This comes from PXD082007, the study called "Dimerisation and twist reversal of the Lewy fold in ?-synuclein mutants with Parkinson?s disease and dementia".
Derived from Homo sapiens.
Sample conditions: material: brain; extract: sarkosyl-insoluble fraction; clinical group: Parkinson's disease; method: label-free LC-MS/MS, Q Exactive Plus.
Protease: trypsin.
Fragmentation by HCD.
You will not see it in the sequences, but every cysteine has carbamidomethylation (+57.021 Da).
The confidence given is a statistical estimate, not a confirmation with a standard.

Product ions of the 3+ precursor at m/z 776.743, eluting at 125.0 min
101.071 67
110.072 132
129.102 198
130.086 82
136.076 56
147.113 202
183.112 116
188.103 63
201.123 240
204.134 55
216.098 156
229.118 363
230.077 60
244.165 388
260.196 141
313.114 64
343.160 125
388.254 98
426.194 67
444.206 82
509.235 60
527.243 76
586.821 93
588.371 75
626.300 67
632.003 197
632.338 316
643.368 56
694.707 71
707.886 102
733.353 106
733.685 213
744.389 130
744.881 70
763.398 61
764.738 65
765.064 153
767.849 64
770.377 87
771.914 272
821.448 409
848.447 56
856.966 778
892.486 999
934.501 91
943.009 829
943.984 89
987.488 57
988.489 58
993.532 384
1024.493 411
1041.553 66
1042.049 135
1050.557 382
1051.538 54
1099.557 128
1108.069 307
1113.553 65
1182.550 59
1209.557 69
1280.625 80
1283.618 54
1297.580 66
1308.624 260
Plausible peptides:
- LDNTTAAVQELGRENQSLQIK (99%)
Chemical formula: C97H166N30O36
Calculated mass: 2327.2081 Da
Organism: Homo sapiens
Observed mass: 2327.207 Da
Stretches of unproven order: G12-Q16, S17-L18
Interpreted peaks: 892.486 [y16^2+]; 943.009 [y17^2+]; 856.966 [y15^2+]; 821.448 [y14^2+]; 993.532 [y18^2+]; 1050.557 [y19^2+]; 229.118 [b2]; 1108.069 [y20^2+]; 771.914 [y13^2+]; 201.123 [a2]; 147.113 [y1]; 129.102 [y1-H2O]; 216.098 [int NT]; 260.196 [y2]; 1042.049 [y19-NH3^2+]; 1099.557 [y20-NH3^2+]; 343.160 [b3]; 707.886 [y12^2+]; 388.254 [y3]; 586.821 [y10^2+]; 934.501 [y17-NH3^2+]; 130.086 [y1-NH3]; 444.206 [b4]; 527.243 [b5-H2O]; 588.371 [y5]; 426.194 [b4-H2O]; 101.071 [imm Q]; 1041.553 [y19-H2O^2+]; 188.103 [int NT-CO]; 763.398 [y13-NH3^2+]; 230.077 [int DN]; 643.368 [y11^2+]; 848.447 [y15-NH3^2+]